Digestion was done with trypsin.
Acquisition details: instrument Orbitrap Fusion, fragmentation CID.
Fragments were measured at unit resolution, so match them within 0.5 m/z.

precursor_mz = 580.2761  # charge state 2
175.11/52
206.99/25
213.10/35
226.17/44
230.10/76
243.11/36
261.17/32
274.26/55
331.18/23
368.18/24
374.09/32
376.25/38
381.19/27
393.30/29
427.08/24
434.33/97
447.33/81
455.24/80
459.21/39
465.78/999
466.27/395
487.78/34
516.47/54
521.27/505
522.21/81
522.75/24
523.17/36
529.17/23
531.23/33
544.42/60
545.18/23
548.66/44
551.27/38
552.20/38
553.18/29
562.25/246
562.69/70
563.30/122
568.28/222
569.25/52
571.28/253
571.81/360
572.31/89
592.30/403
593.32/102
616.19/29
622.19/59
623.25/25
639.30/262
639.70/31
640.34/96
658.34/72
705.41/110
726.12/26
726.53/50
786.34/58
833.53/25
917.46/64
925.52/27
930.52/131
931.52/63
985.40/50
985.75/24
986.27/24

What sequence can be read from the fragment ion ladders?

A precursor at m/z 580.2761 with charge 2+ means a neutral mass of 1158.538 Da.

From the C-terminus, the y series, with water plus one proton (19.018) as its origin:
y1 175.11: +156.09 = R
y2 274.26: +99.15 = V
y3 434.33: +160.07 = C(+57.02)
y4 521.27: +86.94 = S
y5 592.30: +71.03 = A
y6 705.41: +113.11 = L/I
y7 833.53: +128.12 = K/Q
y8 930.52: +96.99 = P
What remains between the final y ion and the whole peptide (MH+)? 229.02 = possibly D + N, or K/Q + T (order not shown)

The b series is read from the N-terminus and starts from a proton (1.007):
b2 230.10: +229.09 = possibly D + N, or K/Q + T (order not shown)
b4 455.24: +225.14 = possibly K/Q + P (order not shown)
b5 568.28: +113.04 = L/I
b6 639.30: +71.02 = A
b(n) 985.40: +346.10 = possibly C(+57.02) + W (order not shown)
MH+ minus water minus the last b ion: 156.13 = R

Reading, N- to C-terminus: (229.09 Da)P(K/Q)LASC[+57.0215]VR (unresolved stretches are given as masses). Each L may be isoleucine.

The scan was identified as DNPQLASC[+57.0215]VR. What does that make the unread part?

229.09 = DN (calculated 229.070)
The whole peptide comes to 1158.545 Da, against 1158.538 measured.

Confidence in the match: secure
What each peak is:
175.11: y1
274.26: y2
434.33: y3
521.27: y4
592.30: y5
705.41: y6
833.53: y7
930.52: y8
465.78: y8++
522.75: y9++
230.10: b2
455.24: b4
568.28: b5
639.30: b6
985.40: b9
213.10: b2-NH3
551.27: b5-NH3
571.28: precursor-H2O++
522.21: y4 13C
569.25: b5 13C
593.32: y5 13C
931.52: y8 13C